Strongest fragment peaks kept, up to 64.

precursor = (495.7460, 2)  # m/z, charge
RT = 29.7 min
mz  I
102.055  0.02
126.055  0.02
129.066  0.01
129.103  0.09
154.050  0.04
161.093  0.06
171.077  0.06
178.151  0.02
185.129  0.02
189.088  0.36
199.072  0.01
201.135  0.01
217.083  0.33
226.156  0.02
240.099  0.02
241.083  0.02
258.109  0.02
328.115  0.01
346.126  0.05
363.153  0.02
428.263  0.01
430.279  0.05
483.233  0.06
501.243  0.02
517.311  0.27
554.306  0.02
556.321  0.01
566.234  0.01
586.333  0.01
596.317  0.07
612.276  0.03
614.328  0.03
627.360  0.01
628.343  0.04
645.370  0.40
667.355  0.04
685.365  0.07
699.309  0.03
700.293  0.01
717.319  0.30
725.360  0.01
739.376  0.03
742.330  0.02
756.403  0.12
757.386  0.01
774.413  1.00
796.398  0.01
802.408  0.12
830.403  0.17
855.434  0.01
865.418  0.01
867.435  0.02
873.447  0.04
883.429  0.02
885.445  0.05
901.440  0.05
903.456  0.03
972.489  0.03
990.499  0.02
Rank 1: SEEQSRLAA 0.99
Modified residues: none
Mass error: -0.3 ppm
Cleavages seen: 8 of 8
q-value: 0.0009
Peak assignments: 102.06 Imm-E | 161.09 y2 | 185.13 int LA | 189.09 a2 | 199.07 b2-18 | 217.08 b2 | 240.10 int EQ-18 | 258.11 int EQ | 328.12 b3-18 | 346.13 b3 | 428.26 int SRLA | 430.28 y4 | 501.24 int EQSR | 517.31 y5 | 627.36 y6-18 | 628.34 y6-17 | 645.37 y6 | 699.31 b6-18 | 700.29 b6-17 | 717.32 b6 | 756.40 y7-18 | 757.39 y7-17 | 774.41 y7 | 802.41 a7 | 830.40 b7 | 873.45 a8 | 883.43 b8-18 | 885.45 y8-18 | 901.44 b8 | 903.46 y8

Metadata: The sample comes from Homo sapiens. The experiment did not involve protease digestion of the sample. Spectra were acquired on Orbitrap Fusion Lumos.